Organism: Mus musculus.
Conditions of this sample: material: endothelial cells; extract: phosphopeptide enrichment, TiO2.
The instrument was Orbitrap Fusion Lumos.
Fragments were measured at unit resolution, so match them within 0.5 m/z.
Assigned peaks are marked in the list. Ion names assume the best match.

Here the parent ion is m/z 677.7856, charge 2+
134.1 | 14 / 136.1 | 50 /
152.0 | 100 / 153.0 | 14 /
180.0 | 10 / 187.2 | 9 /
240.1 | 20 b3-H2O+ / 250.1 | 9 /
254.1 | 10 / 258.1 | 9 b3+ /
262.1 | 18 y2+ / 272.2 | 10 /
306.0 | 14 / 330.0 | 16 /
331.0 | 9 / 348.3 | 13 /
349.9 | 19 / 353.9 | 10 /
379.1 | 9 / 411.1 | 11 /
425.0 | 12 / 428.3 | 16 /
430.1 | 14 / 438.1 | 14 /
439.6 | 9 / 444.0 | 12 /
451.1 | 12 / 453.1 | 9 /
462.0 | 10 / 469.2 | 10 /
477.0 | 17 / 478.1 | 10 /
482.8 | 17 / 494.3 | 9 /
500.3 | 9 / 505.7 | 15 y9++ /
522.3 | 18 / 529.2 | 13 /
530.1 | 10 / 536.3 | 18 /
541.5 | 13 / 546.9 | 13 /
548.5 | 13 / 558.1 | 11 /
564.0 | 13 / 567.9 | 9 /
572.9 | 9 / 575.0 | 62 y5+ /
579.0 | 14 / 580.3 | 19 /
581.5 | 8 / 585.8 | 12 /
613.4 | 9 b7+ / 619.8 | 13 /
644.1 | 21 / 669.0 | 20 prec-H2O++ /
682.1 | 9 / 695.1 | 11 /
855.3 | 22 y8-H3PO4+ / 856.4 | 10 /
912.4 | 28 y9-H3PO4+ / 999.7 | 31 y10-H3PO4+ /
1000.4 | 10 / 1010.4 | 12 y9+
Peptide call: ASVSGPNS(+79.97)PSESR (prob. 0.95)
Modified residues: phosphorylation on S8
Calculated monoisotopic mass: 1353.5562 Da
Precursor mass error: +0.3 ppm
From protein: Probable E3 ubiquitin-protein ligase MID2 (Mid2, Q9QUS6)
Position in protein: 109-121
Taxon: Mus musculus